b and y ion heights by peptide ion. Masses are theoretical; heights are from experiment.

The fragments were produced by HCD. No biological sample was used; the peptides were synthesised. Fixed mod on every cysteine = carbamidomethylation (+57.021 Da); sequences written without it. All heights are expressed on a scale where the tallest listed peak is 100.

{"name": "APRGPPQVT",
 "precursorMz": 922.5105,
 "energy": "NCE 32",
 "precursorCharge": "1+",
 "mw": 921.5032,
 "msms": {"325.198": [100.0, "b3"],"382.220": [53.2, "b4"],"444.245": [13.5, "y4"],"541.298": [97.2, "y5"],"576.325": [19.0, "b6"],"598.320": [34.8, "y6"],"704.384": [19.5, "b7"],"754.421": [62.0, "y7"],"803.452": [47.5, "b8"],"851.473": [12.0, "y8"]}}

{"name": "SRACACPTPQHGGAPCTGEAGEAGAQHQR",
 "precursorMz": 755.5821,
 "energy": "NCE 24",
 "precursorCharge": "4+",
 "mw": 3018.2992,
 "msms": {"220.622": [10.8, "y3^2+"],"303.178": [27.4, "y2"],"348.680": [23.3, "y6^2+"],"384.199": [40.8, "y7^2+"],"440.236": [26.7, "y3"],"452.692": [18.1, "b8^2+"],"477.231": [28.0, "y9^2+"],"512.750": [46.7, "y10^2+"],"568.295": [18.2, "y4"],"605.782": [17.7, "y12^2+"],"630.947": [21.2, "y19^3+"],"633.777": [45.5, "b11^2+"],"639.332": [15.6, "y5"],"662.288": [11.0, "b12^2+"],"689.625": [22.1, "b20^3+"],"696.354": [89.9, "y6"],"705.984": [29.7, "y21^3+"],"726.317": [100.0, "b14^2+"],"767.391": [71.9, "y7"],"775.325": [12.9, "b23^3+"],"784.847": [48.4, "y15^2+"],"848.876": [21.5, "y17^2+"],"854.859": [46.9, "b16^2+"],"877.387": [55.0, "y18^2+"],"896.433": [13.3, "y8"],"904.376": [38.6, "b8"],"905.383": [57.1, "b17^2+"],"906.384": [35.4, "b27^3+"],"933.893": [32.3, "b18^2+"],"945.917": [18.1, "y19^2+"],"949.070": [10.7, "b28^3+"],"953.455": [73.9, "y9"],"998.415": [94.4, "b19^2+"],"1024.492": [35.2, "y10"],"1033.933": [24.3, "b20^2+"],"1058.472": [15.7, "y21^2+"],"1062.444": [16.7, "b21^2+"],"1126.965": [13.6, "b22^2+"],"1129.488": [17.7, "b10"],"1162.484": [12.9, "b23^2+"],"1210.556": [12.7, "y12"]}}

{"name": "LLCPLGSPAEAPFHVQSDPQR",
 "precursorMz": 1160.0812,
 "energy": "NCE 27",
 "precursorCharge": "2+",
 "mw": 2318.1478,
 "msms": {"175.119": [9.0, "y1"],"227.175": [5.5, "b2"],"387.206": [19.6, "b3"],"400.230": [100.0, "y3"],"484.259": [6.0, "b4"],"597.343": [4.1, "b5"],"602.289": [9.6, "y5"],"654.364": [4.7, "b6"],"730.348": [21.7, "y6"],"741.396": [21.5, "b7"],"789.887": [17.5, "y14^2+"],"829.416": [14.4, "y7"],"833.403": [7.6, "y15^2+"],"861.913": [9.1, "y16^2+"],"909.486": [5.0, "b9"],"966.475": [8.6, "y8"],"966.982": [90.9, "y18^2+"],"1046.997": [42.7, "y19^2+"],"1103.539": [3.0, "y20^2+"],"1109.566": [9.7, "b11"],"1113.544": [2.8, "y9"],"1210.596": [40.9, "y10"],"1281.633": [21.9, "y11"],"1410.676": [5.0, "y12"],"1490.746": [4.5, "b14"],"1578.766": [51.4, "y14"],"1589.814": [7.5, "b15"],"1665.798": [6.7, "y15"],"1722.819": [17.6, "y16"],"1919.932": [21.4, "b18"],"1932.956": [9.9, "y18"]}}

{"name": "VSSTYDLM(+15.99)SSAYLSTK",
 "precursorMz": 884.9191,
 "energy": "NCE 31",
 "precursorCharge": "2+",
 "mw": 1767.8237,
 "msms": {"147.113": [21.0, "y1"],"187.108": [43.6, "b2"],"248.160": [34.0, "y2"],"274.140": [4.2, "b3"],"335.193": [95.8, "y3"],"375.187": [7.5, "b4"],"448.277": [58.0, "y4"],"538.251": [3.0, "b5"],"558.784": [7.8, "y10^2+"],"611.340": [43.6, "y5"],"653.278": [12.9, "b6"],"682.377": [28.6, "y6"],"697.829": [9.1, "y12^2+"],"748.353": [7.4, "y13^2+"],"769.409": [34.5, "y7"],"835.385": [2.4, "y15^2+"],"856.441": [100.0, "y8"],"1003.477": [83.7, "y9"],"1116.561": [42.9, "y10"],"1158.498": [2.0, "b11"],"1231.588": [75.9, "y11"],"1394.651": [37.3, "y12"],"1495.698": [7.8, "y13"],"1582.730": [5.3, "y14"],"1669.763": [2.3, "y15"]}}

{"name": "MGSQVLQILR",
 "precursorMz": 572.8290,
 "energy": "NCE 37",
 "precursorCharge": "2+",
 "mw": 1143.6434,
 "msms": {"175.119": [27.4, "y1"],"189.069": [28.2, "b2"],"276.101": [11.0, "b3"],"288.203": [16.5, "y2"],"321.719": [0.7, "y5^2+"],"401.287": [19.2, "y3"],"404.160": [8.0, "b4"],"503.228": [3.8, "b5"],"507.309": [0.4, "y9^2+"],"529.346": [40.4, "y4"],"616.312": [0.8, "b6"],"642.430": [100.0, "y5"],"741.498": [61.3, "y6"],"744.371": [0.3, "b7"],"869.557": [15.0, "y7"],"956.589": [12.8, "y8"],"1013.610": [34.6, "y9"]}}

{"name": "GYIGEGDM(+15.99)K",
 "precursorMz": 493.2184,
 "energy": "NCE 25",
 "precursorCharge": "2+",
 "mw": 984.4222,
 "msms": {"147.113": [1.2, "y1"],"221.092": [46.9, "b2"],"294.148": [10.0, "y2"],"298.123": [0.2, "y5^2+"],"326.634": [0.2, "y6^2+"],"334.176": [11.5, "b3"],"383.176": [44.3, "y7^2+"],"391.198": [2.9, "b4"],"409.175": [1.3, "y3"],"464.708": [1.9, "y8^2+"],"466.197": [14.5, "y4"],"520.240": [1.2, "b5"],"595.239": [10.3, "y5"],"652.261": [100.0, "y6"],"692.289": [0.2, "b7"],"765.345": [35.4, "y7"],"839.324": [0.1, "b8"]}}

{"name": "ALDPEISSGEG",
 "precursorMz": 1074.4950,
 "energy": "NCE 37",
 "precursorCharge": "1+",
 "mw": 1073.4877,
 "msms": {"185.128": [58.1, "b2"],"205.082": [7.5, "y2"],"262.103": [10.0, "y3"],"300.155": [100.0, "b3"],"349.135": [13.5, "y4"],"397.208": [28.7, "b4"],"436.167": [10.9, "y5"],"526.251": [75.1, "b5"],"549.251": [5.8, "y6"],"639.335": [15.1, "b6"],"726.367": [2.4, "b7"],"775.347": [7.6, "y8"]}}

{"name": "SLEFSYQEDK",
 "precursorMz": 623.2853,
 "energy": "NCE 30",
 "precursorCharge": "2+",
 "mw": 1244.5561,
 "msms": {"147.113": [5.8, "y1"],"201.123": [96.1, "b2"],"262.140": [13.5, "y2"],"330.166": [33.6, "b3"],"341.656": [1.2, "y5^2+"],"385.172": [4.1, "y6^2+"],"391.182": [16.6, "y3"],"458.706": [1.6, "y7^2+"],"477.234": [2.2, "b4"],"519.241": [20.6, "y4"],"564.266": [1.5, "b5"],"682.304": [30.0, "y5"],"769.336": [70.5, "y6"],"916.405": [96.0, "y7"],"1045.447": [100.0, "y8"],"1158.531": [0.5, "y9"]}}

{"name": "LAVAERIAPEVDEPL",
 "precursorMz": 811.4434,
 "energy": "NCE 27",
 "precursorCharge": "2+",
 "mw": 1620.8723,
 "msms": {"132.102": [2.5, "y1"],"185.128": [3.2, "b2"],"229.155": [100.0, "y2"],"284.197": [1.7, "b3"],"355.234": [0.5, "b4"],"358.197": [1.8, "y3"],"412.753": [0.2, "b8^2+"],"461.279": [0.2, "b9^2+"],"473.224": [0.6, "y4"],"484.277": [0.2, "b5"],"525.801": [1.1, "b10^2+"],"572.293": [0.5, "y5"],"575.335": [0.7, "b11^2+"],"632.848": [1.2, "b12^2+"],"640.378": [2.5, "b6"],"697.370": [0.7, "b13^2+"],"701.335": [0.1, "y6"],"745.896": [0.2, "b14^2+"],"753.462": [3.1, "b7"],"798.388": [8.0, "y7"],"824.499": [24.4, "b8"],"869.425": [0.8, "y8"],"921.552": [0.3, "b9"],"982.509": [0.2, "y9"],"1050.594": [4.0, "b10"],"1138.610": [0.3, "y10"],"1149.663": [5.2, "b11"],"1264.690": [6.7, "b12"],"1267.653": [0.4, "y11"],"1338.690": [0.7, "y12"],"1393.732": [31.3, "b13"],"1437.758": [0.3, "y13"]}}

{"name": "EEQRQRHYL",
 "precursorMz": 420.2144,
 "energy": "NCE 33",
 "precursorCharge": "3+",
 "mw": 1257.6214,
 "msms": {"132.102": [30.3, "y1"],"295.165": [25.6, "y2"],"414.210": [100.0, "b6^2+"],"482.739": [55.8, "b7^2+"],"500.775": [32.8, "y7^2+"],"564.271": [67.6, "b8^2+"],"565.297": [53.8, "y8^2+"],"827.412": [20.3, "b6"]}}

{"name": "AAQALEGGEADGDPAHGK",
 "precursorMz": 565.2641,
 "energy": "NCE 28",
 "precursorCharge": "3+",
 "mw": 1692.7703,
 "msms": {"143.081": [35.6, "b2"],"147.113": [14.8, "y1"],"204.134": [22.3, "y2"],"255.145": [24.5, "y5^2+"],"271.140": [52.8, "b3"],"341.193": [7.7, "y3"],"342.177": [29.2, "b4"],"398.683": [9.4, "y8^2+"],"412.230": [6.2, "y4"],"434.201": [16.7, "y9^2+"],"455.261": [11.3, "b5"],"509.283": [100.0, "y5"],"527.233": [11.6, "y11^2+"],"555.744": [91.7, "y12^2+"],"584.304": [8.5, "b6"],"620.265": [76.2, "y13^2+"],"624.310": [8.0, "y6"],"676.807": [63.3, "y14^2+"],"681.331": [37.5, "y7"],"712.326": [98.0, "y15^2+"],"776.355": [21.6, "y16^2+"],"796.358": [50.4, "y8"],"827.389": [8.7, "b9"],"867.396": [42.2, "y9"],"996.438": [6.0, "y10"],"1053.460": [6.3, "y11"],"1110.481": [21.0, "y12"]}}

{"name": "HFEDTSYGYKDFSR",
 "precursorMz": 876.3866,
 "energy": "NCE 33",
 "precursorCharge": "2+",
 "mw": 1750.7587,
 "msms": {"175.119": [12.9, "y1"],"262.151": [4.7, "y2"],"285.135": [100.0, "b2"],"409.219": [51.3, "y3"],"414.177": [11.4, "b3"],"518.248": [1.1, "y8^2+"],"524.246": [10.6, "y4"],"529.204": [18.2, "b4"],"561.764": [1.6, "y9^2+"],"630.252": [3.4, "b5"],"652.341": [8.7, "y5"],"669.802": [3.0, "y11^2+"],"672.281": [1.1, "b11^2+"],"717.284": [3.4, "b6"],"734.323": [4.3, "y12^2+"],"807.857": [13.9, "y13^2+"],"815.405": [6.1, "y6"],"872.426": [24.5, "y7"],"880.347": [2.3, "b7"],"937.369": [2.5, "b8"],"1035.489": [16.3, "y8"],"1100.432": [1.9, "b9"],"1122.521": [18.0, "y9"],"1223.569": [28.9, "y10"],"1228.527": [1.4, "b10"],"1338.596": [20.9, "y11"],"1343.554": [3.3, "b11"],"1467.639": [47.9, "y12"],"1577.654": [0.8, "b13"],"1614.707": [23.1, "y13"]}}

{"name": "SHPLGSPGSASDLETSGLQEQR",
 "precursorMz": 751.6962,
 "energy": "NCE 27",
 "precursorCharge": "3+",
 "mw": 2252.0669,
 "msms": {"175.119": [27.1, "y1"],"225.098": [57.5, "b2"],"432.220": [33.4, "y3"],"547.249": [59.5, "b12^2+"],"560.279": [58.2, "y4"],"579.289": [35.2, "b6"],"603.791": [33.3, "b13^2+"],"668.312": [30.2, "b14^2+"],"673.363": [30.8, "y5"],"718.836": [29.2, "b15^2+"],"730.384": [100.0, "y6"],"817.416": [73.5, "y7"],"918.464": [97.0, "y8"],"1047.506": [61.1, "y9"],"1093.491": [74.0, "b12"]}}

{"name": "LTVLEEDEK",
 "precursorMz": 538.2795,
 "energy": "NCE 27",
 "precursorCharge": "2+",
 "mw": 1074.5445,
 "msms": {"147.113": [2.0, "y1"],"215.139": [45.1, "b2"],"276.155": [11.5, "y2"],"314.207": [8.2, "b3"],"381.679": [1.6, "y6^2+"],"391.182": [4.8, "y3"],"427.292": [2.7, "b4"],"431.214": [9.5, "y7^2+"],"481.737": [2.3, "y8^2+"],"520.225": [11.4, "y4"],"556.334": [0.7, "b5"],"649.268": [42.2, "y5"],"685.377": [0.3, "b6"],"762.352": [79.5, "y6"],"800.404": [1.0, "b7"],"861.420": [100.0, "y7"],"929.446": [0.3, "b8"],"962.468": [32.9, "y8"]}}